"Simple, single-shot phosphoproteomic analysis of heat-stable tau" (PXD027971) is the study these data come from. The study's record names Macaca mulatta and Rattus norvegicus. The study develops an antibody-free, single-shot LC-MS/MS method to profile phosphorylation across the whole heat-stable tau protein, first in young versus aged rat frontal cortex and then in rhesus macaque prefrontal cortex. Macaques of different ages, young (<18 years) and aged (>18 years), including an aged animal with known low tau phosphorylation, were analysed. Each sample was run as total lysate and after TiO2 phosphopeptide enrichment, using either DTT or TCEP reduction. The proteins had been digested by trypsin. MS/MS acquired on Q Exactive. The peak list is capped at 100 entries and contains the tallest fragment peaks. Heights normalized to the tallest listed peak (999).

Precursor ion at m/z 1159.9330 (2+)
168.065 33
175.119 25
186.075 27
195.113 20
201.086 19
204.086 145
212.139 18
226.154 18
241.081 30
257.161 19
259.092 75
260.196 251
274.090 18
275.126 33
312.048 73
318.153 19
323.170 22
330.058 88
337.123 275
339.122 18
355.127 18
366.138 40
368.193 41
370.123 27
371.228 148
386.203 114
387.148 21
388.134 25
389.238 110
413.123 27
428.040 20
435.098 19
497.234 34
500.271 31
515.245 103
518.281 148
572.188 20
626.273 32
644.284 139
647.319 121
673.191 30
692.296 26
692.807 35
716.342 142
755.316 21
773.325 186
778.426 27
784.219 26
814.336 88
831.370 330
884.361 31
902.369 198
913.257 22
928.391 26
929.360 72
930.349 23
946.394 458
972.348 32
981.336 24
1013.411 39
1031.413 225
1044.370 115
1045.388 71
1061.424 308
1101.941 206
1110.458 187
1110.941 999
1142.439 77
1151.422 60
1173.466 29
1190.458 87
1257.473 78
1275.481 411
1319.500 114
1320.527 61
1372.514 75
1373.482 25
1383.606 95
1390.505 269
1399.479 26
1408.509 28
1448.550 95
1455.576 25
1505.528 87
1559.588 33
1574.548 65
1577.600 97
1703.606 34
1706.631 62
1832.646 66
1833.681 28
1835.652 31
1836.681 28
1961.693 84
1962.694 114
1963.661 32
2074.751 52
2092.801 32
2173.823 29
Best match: KGAEEEEEEEDDDS[Phospho]EEEIK (prob. 99%)
PTMs: phosphorylation on S14
Monoisotopic mass: 2317.8483 Da
Mass error: +1.4 ppm
Cleavages seen: 14 of 18
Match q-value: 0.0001
Peak identities: 201.086 AE internal, 241.081 EE-H2O internal, 257.161 b3, 259.092 EE internal, 260.196 y2, 368.193 b4-H2O, 370.123 EEE-H2O internal, 371.228 y3-H2O, 386.203 b4, 387.148 GAEE internal, 388.134 EEE internal, 389.238 y3, 497.234 b5-H2O, 500.271 y4-H2O, 515.245 b5, 518.281 y4, 626.273 b6-H2O, 644.284 b6, 647.319 y5, 716.342 y6-H3PO4, 755.316 b7-H2O, 773.325 b7, 831.370 y7-H3PO4, 884.361 b8-H2O, 902.369 b8, 929.360 y7, 946.394 y8-H3PO4, 981.336 b17-H3PO4 2+, 1013.411 b9-H2O, 1031.413 b9, 1044.370 y8, 1061.424 y9-H3PO4, 1110.941 p-H3PO4 2+, 1142.439 b10-H2O, 1151.422 p-NH3 2+, 1190.458 y10-H3PO4, 1257.473 b11-H2O, 1275.481 b11, 1319.500 y11-H3PO4, 1372.514 b12-H2O, 1373.482 b12-NH3, 1390.505 b12, 1399.479 y11-H2O, 1448.550 y12-H3PO4, 1505.528 b13, 1574.548 b14-H3PO4, 1577.600 y13-H3PO4, 1703.606 b15-H3PO4, 1706.631 y14-H3PO4, 1832.646 b16-H3PO4, 1835.652 y15-H3PO4, 1961.693 b17-H3PO4, 1962.694 b17-H3PO4 isotope, 2074.751 b18-H3PO4, 2092.801 y18-H3PO4